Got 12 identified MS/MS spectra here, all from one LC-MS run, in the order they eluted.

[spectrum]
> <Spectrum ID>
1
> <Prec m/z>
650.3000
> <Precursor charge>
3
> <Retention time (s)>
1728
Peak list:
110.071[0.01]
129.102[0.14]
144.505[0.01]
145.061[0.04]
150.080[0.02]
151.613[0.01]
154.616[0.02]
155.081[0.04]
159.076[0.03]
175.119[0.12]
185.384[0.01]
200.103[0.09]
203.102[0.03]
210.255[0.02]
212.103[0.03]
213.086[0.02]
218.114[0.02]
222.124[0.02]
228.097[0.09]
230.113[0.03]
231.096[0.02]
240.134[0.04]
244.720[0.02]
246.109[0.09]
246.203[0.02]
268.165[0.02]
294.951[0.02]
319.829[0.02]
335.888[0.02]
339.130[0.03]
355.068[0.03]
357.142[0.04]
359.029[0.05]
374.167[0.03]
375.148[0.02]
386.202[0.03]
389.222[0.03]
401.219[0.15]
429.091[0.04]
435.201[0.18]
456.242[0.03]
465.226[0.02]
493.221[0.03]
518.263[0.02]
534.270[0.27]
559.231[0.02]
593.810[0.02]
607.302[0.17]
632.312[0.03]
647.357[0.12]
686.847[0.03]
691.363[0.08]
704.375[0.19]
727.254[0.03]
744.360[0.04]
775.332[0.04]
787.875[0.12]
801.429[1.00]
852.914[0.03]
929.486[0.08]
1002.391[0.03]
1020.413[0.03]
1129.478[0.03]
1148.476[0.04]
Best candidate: SGTQ[Deamidated]SDGEEKQPGLVMER
Certainty: 0.98
Could also be: none in contention
Mass error: -3.2 ppm; From protein: LLGL scribble cell polarity complex component 2 (LLGL2, Q6P1M3); Protein's organism: Homo sapiens
Labelled peaks: 145.061 (b2) | 155.081 (PG internal) | 159.076 (GT internal) | 175.119 (y1) | 203.102 (TQ[Deamidated]-CO internal) | 213.086 (TQ[Deamidated]-H2O internal) | 218.114 (a3) | 228.097 (b3-H2O) | 231.096 (TQ[Deamidated] internal) | 246.109 (b3) | 268.165 (PGL internal) | 357.142 (b4-H2O) | 375.148 (b4) | 386.202 (EKQ internal) | 401.219 (y7++) | 435.201 (y3) | 456.242 (y8-H2O++) | 534.270 (y4) | 593.810 (y10++) | 647.357 (y5) | 686.847 (y12++) | 704.375 (y6) | 744.360 (y13++) | 787.875 (y14++) | 801.429 (y7) | 929.486 (y8) | 1002.391 (b10-H2O) | 1020.413 (b10) | 1148.476 (b11)

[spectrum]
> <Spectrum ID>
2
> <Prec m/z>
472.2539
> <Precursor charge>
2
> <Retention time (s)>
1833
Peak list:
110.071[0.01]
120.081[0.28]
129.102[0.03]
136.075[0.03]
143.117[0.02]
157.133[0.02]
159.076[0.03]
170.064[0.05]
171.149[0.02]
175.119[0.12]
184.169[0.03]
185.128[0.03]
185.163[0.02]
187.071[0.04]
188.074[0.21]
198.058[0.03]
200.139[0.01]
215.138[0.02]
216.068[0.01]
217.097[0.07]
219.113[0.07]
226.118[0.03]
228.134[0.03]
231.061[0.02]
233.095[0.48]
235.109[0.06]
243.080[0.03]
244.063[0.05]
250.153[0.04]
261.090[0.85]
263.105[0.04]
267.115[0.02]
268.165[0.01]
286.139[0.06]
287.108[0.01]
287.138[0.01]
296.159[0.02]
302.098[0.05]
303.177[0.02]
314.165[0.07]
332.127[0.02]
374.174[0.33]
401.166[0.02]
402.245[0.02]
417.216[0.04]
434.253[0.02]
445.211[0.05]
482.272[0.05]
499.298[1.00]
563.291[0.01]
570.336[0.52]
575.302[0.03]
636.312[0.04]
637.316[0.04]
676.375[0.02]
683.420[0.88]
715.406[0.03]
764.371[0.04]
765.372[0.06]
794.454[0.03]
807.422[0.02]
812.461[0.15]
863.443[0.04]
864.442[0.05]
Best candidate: MELAPVQR
Certainty: 0.99
Could also be: none in contention
Mass error: -2.6 ppm; From protein: LLGL scribble cell polarity complex component 2 (LLGL2, Q6P1M3); Protein's organism: Homo sapiens
Labelled peaks: 157.133 (LA-CO internal) | 175.119 (y1) | 185.128 (LA internal) | 200.139 (VQ-CO internal) | 228.134 (VQ internal) | 233.095 (a2) | 243.080 (b2-H2O) | 250.153 (y4++) | 261.090 (b2) | 268.165 (APV internal) | 303.177 (y2) | 374.174 (b3) | 402.245 (y3) | 417.216 (a4) | 445.211 (b4) | 482.272 (y4-NH3) | 499.298 (y4) | 570.336 (y5) | 683.420 (y6) | 794.454 (y7-H2O) | 812.461 (y7)

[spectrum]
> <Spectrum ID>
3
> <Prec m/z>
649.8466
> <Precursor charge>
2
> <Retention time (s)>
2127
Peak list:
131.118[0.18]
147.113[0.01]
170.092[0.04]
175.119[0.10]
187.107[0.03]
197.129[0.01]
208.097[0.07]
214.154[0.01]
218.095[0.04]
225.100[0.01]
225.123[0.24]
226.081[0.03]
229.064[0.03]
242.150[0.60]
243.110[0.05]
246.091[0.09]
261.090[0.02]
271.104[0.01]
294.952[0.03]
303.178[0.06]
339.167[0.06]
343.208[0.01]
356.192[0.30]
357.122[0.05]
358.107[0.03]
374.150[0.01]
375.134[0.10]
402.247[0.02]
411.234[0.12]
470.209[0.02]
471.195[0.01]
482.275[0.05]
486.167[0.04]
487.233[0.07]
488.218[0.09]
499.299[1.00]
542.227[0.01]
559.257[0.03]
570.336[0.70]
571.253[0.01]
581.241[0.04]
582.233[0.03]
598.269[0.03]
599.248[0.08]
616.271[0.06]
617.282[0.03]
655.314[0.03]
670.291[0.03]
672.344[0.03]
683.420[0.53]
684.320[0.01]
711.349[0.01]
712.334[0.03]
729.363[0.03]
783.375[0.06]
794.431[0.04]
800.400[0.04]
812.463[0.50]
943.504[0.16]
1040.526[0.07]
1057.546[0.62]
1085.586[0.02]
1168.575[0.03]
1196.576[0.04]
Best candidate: LQNMELAPVQR
Certainty: 0.99
Could also be: none in contention
Mass error: -2.0 ppm; From protein: LLGL scribble cell polarity complex component 2 (LLGL2, Q6P1M3); Protein's organism: Homo sapiens
Labelled peaks: 175.119 (y1) | 197.129 (PV internal) | 214.154 (a2) | 218.095 (NM-CO internal) | 225.123 (b2-NH3) | 242.150 (b2) | 243.110 (QN internal) | 246.091 (NM internal) | 261.090 (ME internal) | 303.178 (y2) | 339.167 (b3-NH3) | 356.192 (b3) | 357.122 (NME-H2O internal) | 374.150 (QNM internal) | 375.134 (NME internal) | 402.247 (y3) | 470.209 (b4-NH3) | 482.275 (y4-NH3) | 487.233 (b4) | 488.218 (NMEL internal) | 499.299 (y4) | 570.336 (y5) | 598.269 (b5-H2O) | 599.248 (b5-NH3) | 616.271 (b5) | 683.420 (y6) | 711.349 (b6-H2O) | 712.334 (b6-NH3) | 729.363 (b6) | 783.375 (b7-NH3) | 800.400 (b7) | 812.463 (y7) | 943.504 (y8) | 1040.526 (y9-NH3) | 1057.546 (y9) | 1168.575 (y10-NH3)

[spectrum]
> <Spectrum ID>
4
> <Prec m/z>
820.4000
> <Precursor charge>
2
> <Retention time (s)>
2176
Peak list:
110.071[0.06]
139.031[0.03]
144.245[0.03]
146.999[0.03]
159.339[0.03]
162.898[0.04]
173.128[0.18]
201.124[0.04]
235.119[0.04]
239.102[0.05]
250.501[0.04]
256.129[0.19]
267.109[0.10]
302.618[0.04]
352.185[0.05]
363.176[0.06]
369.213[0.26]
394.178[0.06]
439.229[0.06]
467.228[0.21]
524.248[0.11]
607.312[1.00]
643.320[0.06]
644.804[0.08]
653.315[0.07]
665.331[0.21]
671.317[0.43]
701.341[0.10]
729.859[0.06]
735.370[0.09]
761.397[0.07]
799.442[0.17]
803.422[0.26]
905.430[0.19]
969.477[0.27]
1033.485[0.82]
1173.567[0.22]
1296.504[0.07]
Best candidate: TVEHGFPHQPSALGY
Certainty: 0.90
Could also be: none in contention
Mass error: +3.9 ppm; From protein: LLGL scribble cell polarity complex component 2 (LLGL2, Q6P1M3); Protein's organism: Homo sapiens
Labelled peaks: 110.071 (immonium H) | 173.128 (a2) | 201.124 (b2) | 235.119 (PH internal) | 239.102 (y2) | 256.129 (PSA internal) | 267.109 (EH internal) | 352.185 (y3) | 363.176 (PHQ internal) | 369.213 (PSAL internal) | 439.229 (a4) | 467.228 (b4) | 524.248 (b5) | 607.312 (y6) | 643.320 (a6) | 644.804 (b12++) | 653.315 (b6-H2O) | 671.317 (b6) | 701.341 (b13++) | 729.859 (b14++) | 735.370 (y7) | 905.430 (b8) | 969.477 (y9) | 1033.485 (b9) | 1173.567 (y11)

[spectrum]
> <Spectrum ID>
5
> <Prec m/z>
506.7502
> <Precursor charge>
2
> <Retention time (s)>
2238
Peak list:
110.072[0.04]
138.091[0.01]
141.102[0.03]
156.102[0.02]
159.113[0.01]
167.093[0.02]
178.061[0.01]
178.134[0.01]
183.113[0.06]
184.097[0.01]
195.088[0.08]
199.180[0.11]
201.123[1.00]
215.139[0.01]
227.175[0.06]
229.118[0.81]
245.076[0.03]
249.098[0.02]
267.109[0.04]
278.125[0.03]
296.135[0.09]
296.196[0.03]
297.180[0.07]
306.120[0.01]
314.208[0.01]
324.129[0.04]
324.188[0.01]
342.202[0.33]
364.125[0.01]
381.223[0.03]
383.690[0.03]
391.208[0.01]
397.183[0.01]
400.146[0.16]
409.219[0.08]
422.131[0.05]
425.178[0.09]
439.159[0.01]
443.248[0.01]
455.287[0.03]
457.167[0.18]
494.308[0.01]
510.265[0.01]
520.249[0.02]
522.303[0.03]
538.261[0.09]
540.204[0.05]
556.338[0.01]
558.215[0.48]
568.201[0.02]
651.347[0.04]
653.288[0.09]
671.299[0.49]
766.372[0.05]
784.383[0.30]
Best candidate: DLLLTGHED
Certainty: 0.99
Could also be: none in contention
Mass error: -1.4 ppm; From protein: LLGL scribble cell polarity complex component 2 (LLGL2, Q6P1M3); Protein's organism: Homo sapiens
Labelled peaks: 110.072 (immonium H) | 167.093 (GH-CO internal) | 195.088 (GH internal) | 199.180 (LL-CO internal) | 201.123 (a2) | 215.139 (LT internal) | 227.175 (LL internal) | 229.118 (b2) | 245.076 (y2-H2O) | 249.098 (HE-H2O internal) | 267.109 (HE internal) | 278.125 (TGH-H2O internal) | 296.135 (TGH internal) | 306.120 (GHE-H2O internal) | 314.208 (a3) | 324.129 (GHE internal) | 324.188 (b3-H2O) | 342.202 (b3) | 383.690 (y7-H2O++) | 400.146 (y3) | 409.219 (LTGH internal) | 425.178 (TGHE internal) | 439.159 (y4-H2O) | 455.287 (b4) | 457.167 (y4) | 540.204 (y5-H2O) | 556.338 (b5) | 558.215 (y5) | 653.288 (y6-H2O) | 671.299 (y6) | 766.372 (y7-H2O) | 784.383 (y7)

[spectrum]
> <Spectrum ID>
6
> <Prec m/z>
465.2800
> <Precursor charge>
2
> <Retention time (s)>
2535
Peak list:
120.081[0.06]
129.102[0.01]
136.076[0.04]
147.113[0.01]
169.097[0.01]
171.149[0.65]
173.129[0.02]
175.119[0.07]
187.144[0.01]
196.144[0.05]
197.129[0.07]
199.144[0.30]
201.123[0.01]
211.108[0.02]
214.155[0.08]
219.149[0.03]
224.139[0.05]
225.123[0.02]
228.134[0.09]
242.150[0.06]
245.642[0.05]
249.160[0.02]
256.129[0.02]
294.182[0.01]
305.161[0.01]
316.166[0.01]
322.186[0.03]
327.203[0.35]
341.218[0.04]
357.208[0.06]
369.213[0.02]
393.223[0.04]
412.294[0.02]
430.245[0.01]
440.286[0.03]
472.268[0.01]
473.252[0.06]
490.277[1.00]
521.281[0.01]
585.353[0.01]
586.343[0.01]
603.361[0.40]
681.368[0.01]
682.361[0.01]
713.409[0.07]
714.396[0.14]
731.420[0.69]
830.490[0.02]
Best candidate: VVQLPAFR
Certainty: 0.99
Could also be: none in contention
Mass error: -4.3 ppm; From protein: LLGL scribble cell polarity complex component 2 (LLGL2, Q6P1M3); Protein's organism: Homo sapiens
Labelled peaks: 120.081 (immonium F) | 169.097 (PA internal) | 171.149 (a2) | 175.119 (y1) | 199.144 (b2) | 214.155 (QL-CO internal) | 228.134 (VQ internal) | 242.150 (QL internal) | 245.642 (y4++) | 305.161 (y2-NH3) | 316.166 (PAF internal) | 322.186 (y2) | 327.203 (b3) | 341.218 (VQL internal) | 393.223 (y3) | 412.294 (a4) | 440.286 (b4) | 472.268 (y4-H2O) | 473.252 (y4-NH3) | 490.277 (y4) | 603.361 (y5) | 714.396 (y6-NH3) | 731.420 (y6) | 830.490 (y7)

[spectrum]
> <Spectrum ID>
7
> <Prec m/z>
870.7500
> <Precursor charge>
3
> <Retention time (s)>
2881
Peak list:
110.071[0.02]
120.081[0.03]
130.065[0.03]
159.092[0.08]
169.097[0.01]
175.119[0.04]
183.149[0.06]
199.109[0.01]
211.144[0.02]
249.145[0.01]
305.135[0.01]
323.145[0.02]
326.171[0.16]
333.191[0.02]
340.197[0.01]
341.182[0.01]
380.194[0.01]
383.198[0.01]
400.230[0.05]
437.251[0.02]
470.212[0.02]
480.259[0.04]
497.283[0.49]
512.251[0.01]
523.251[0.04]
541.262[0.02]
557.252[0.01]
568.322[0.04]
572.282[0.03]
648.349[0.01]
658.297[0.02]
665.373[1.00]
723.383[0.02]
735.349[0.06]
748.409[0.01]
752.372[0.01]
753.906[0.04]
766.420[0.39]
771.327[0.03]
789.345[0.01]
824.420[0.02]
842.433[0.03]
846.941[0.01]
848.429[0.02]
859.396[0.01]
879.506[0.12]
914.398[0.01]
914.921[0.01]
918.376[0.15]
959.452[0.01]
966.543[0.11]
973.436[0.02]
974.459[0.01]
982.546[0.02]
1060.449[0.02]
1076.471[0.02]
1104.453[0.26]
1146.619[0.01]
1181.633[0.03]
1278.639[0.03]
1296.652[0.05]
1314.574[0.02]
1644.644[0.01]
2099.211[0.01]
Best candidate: NAHFSTMEWPIDGGTSLTPAPPQR
Certainty: 0.99
Could also be: none in contention
Mass error: -2.0 ppm; From protein: LLGL scribble cell polarity complex component 2 (LLGL2, Q6P1M3); Protein's organism: Homo sapiens
Labelled peaks: 110.071 (immonium H) | 120.081 (immonium F) | 159.092 (immonium W) | 169.097 (PA internal) | 175.119 (y1) | 183.149 (PI-CO internal) | 199.109 (TP internal) | 211.144 (PI internal) | 249.145 (y4++) | 305.135 (b3-H2O) | 323.145 (b3) | 326.171 (PID internal) | 333.191 (y6++) | 383.198 (y3-NH3) | 400.230 (y3) | 470.212 (b4) | 480.259 (y4-NH3) | 497.283 (y4) | 512.251 (WPID internal) | 541.262 (PIDGGT internal) | 557.252 (b5) | 568.322 (y5) | 648.349 (y6-NH3) | 658.297 (b6) | 665.373 (y6) | 748.409 (y7-H2O) | 753.906 (y15++) | 766.420 (y7) | 771.327 (b7-H2O) | 789.345 (b7) | 846.941 (y16++) | 879.506 (y8) | 914.398 (b17-NH3++) | 918.376 (b8) | 966.543 (y9) | 973.436 (b18++) | 1104.453 (b9) | 1181.633 (y12) | 1278.639 (y13-H2O) | 1296.652 (y13) | 1314.574 (b11)

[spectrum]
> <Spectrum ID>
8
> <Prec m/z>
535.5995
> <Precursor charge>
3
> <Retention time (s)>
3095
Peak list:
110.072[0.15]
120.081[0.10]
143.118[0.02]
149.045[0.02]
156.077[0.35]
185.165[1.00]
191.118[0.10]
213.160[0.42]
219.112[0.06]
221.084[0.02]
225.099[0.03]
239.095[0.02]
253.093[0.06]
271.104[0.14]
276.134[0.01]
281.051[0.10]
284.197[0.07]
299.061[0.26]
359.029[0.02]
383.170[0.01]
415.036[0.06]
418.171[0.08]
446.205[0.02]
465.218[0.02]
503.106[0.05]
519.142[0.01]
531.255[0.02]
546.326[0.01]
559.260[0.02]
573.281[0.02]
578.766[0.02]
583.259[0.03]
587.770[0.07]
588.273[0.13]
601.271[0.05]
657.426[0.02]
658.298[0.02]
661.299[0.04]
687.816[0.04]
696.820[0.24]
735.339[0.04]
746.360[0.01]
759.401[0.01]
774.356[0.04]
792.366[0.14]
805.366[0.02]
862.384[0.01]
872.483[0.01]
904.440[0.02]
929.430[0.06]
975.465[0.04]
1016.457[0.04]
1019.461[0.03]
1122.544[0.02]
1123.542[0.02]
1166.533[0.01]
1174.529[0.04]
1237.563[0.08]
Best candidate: LVAFGTSHGFGLFDH
Certainty: 0.99
Could also be: none in contention
Mass error: -1.0 ppm; From protein: LLGL scribble cell polarity complex component 2 (LLGL2, Q6P1M3); Protein's organism: Homo sapiens
Labelled peaks: 110.072 (immonium H) | 120.081 (immonium F) | 156.077 (y1) | 185.165 (a2) | 191.118 (AF-CO internal) | 213.160 (b2) | 219.112 (AF internal) | 225.099 (SH internal) | 253.093 (y2-H2O) | 271.104 (y2) | 276.134 (AFG internal) | 284.197 (b3) | 383.170 (GTSH internal) | 418.171 (y3) | 465.218 (y8++) | 531.255 (y4) | 559.260 (y10++) | 578.766 (y11-H2O++) | 587.770 (y11++) | 588.273 (y5) | 661.299 (y12++) | 687.816 (y13-H2O++) | 696.820 (y13++) | 735.339 (y6) | 746.360 (y14++) | 774.356 (y7-H2O) | 792.366 (y7) | 929.430 (y8) | 1016.457 (y9) | 1174.529 (y11)

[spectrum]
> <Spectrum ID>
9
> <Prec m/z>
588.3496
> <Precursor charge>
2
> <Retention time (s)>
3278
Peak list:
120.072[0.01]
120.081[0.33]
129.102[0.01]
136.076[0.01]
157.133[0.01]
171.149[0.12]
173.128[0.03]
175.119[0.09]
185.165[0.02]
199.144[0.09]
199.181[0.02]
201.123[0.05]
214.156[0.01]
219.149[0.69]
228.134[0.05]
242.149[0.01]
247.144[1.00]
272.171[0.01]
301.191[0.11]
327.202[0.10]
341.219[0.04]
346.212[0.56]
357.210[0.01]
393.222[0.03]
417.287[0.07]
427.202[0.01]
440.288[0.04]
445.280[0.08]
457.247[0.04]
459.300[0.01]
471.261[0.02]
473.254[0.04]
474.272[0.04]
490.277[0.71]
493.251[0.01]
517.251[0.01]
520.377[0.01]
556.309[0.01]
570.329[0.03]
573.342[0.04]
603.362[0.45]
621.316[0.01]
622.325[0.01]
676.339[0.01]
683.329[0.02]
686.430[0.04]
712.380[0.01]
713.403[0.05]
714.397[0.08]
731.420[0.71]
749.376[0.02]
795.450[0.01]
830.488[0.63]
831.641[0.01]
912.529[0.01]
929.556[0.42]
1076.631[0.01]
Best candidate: VFVVQLPAFR
Certainty: 0.99
Could also be: none in contention
Mass error: -1.4 ppm; From protein: LLGL scribble cell polarity complex component 2 (LLGL2, Q6P1M3); Protein's organism: Homo sapiens
Labelled peaks: 120.081 (immonium F) | 171.149 (VV-CO internal) | 175.119 (y1) | 199.144 (VV internal) | 214.156 (QL-CO internal) | 219.149 (a2) | 228.134 (VQ internal) | 242.149 (QL internal) | 247.144 (b2) | 327.202 (VVQ internal) | 341.219 (VQL internal) | 346.212 (b3) | 393.222 (y3) | 417.287 (a4) | 440.288 (VVQL internal) | 445.280 (b4) | 473.254 (y4-NH3) | 474.272 (FVVQ internal) | 490.277 (y4) | 556.309 (b5-NH3) | 573.342 (b5) | 603.362 (y5) | 686.430 (b6) | 714.397 (y6-NH3) | 731.420 (y6) | 830.488 (y7) | 912.529 (y8-NH3) | 929.556 (y8) | 1076.631 (y9)

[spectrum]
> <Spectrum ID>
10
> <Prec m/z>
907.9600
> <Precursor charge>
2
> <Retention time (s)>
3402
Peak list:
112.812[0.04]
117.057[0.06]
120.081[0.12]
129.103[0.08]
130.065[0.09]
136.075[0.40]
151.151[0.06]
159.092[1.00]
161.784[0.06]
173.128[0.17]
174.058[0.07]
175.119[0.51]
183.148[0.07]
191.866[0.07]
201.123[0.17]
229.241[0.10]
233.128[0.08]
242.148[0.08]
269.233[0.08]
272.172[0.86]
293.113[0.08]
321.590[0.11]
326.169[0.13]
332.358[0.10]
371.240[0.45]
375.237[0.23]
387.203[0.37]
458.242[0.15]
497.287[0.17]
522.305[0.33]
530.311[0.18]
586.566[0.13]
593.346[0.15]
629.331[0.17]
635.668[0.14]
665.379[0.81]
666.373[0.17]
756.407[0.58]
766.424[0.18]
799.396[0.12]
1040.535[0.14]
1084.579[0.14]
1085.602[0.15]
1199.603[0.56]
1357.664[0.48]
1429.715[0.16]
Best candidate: SLWAGTN[Deamidated]GGTIYAFSLR
Certainty: 0.99
Could also be: none in contention
Mass error: +3.1 ppm; From protein: LLGL scribble cell polarity complex component 2 (LLGL2, Q6P1M3); Protein's organism: Homo sapiens
Labelled peaks: 120.081 (immonium F) | 136.075 (immonium Y) | 159.092 (immonium W) | 173.128 (a2) | 175.119 (y1) | 201.123 (b2) | 375.237 (y3) | 387.203 (b3) | 458.242 (b4) | 522.305 (y4) | 593.346 (y5) | 756.407 (y6) | 799.396 (y15-NH3++) | 1084.579 (y10) | 1199.603 (y11) | 1357.664 (y13)

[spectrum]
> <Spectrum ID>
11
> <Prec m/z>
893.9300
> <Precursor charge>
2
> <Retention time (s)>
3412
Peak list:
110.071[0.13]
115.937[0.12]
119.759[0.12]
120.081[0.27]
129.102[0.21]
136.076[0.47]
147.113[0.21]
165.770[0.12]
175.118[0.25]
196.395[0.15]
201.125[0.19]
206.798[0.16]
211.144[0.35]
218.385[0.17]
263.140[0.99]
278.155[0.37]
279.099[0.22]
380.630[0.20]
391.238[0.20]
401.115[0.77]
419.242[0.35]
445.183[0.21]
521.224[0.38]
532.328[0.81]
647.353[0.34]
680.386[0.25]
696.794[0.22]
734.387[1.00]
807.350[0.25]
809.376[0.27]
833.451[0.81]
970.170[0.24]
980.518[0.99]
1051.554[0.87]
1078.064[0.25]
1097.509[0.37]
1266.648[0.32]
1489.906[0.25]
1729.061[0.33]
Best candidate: YDLESQAFVSDLRPF
Certainty: 0.90
Could also be: none in contention
Mass error: -6.7 ppm; From protein: E3 ubiquitin-protein ligase Topors (TOPORS, Q9NS56); Protein's organism: Homo sapiens
Labelled peaks: 120.081 (immonium F) | 136.076 (immonium Y) | 263.140 (y2) | 279.099 (b2) | 419.242 (y3) | 521.224 (b4) | 532.328 (y4) | 647.353 (y5) | 734.387 (y6) | 807.350 (b7) | 833.451 (y7) | 980.518 (y8) | 1051.554 (y9) | 1266.648 (y11)

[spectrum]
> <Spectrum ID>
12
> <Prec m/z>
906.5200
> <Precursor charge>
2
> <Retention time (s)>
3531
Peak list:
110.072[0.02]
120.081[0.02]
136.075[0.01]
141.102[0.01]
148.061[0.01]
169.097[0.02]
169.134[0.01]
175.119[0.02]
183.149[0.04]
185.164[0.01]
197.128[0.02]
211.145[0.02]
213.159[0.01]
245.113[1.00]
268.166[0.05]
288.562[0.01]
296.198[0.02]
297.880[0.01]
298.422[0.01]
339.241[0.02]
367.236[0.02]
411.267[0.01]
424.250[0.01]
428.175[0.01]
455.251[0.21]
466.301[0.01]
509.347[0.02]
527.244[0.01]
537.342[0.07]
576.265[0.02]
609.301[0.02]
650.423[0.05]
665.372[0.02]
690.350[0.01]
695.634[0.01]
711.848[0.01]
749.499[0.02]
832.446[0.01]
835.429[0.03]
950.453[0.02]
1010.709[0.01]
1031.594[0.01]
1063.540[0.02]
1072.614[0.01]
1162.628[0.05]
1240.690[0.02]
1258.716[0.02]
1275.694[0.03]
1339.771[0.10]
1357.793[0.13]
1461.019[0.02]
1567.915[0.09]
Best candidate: APVVGILVLDGHSVPLPE
Certainty: 0.99
Could also be: none in contention
Mass error: +3.4 ppm; From protein: LLGL scribble cell polarity complex component 2 (LLGL2, Q6P1M3); Protein's organism: Homo sapiens
Labelled peaks: 110.072 (immonium H) | 141.102 (a2) | 148.061 (y1) | 169.097 (b2) | 169.134 (PV-CO internal) | 183.149 (PL-CO internal) | 185.164 (LV-CO internal) | 197.128 (PV internal) | 211.145 (PL internal) | 213.159 (LV internal) | 245.113 (y2) | 268.166 (b3) | 296.198 (PVV internal) | 339.241 (a4) | 367.236 (b4) | 424.250 (b5) | 455.251 (y4) | 466.301 (PVVGI internal) | 509.347 (a6) | 537.342 (b6) | 650.423 (b7) | 749.499 (b8) | 835.429 (y8) | 950.453 (y9) | 1063.540 (y10) | 1162.628 (y11) | 1240.690 (b13-H2O) | 1258.716 (b13) | 1275.694 (y12) | 1339.771 (b14-H2O) | 1357.793 (b14) | 1567.915 (b16)

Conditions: The sample was sourced from Homo sapiens. Precursor fragmentation: HCD.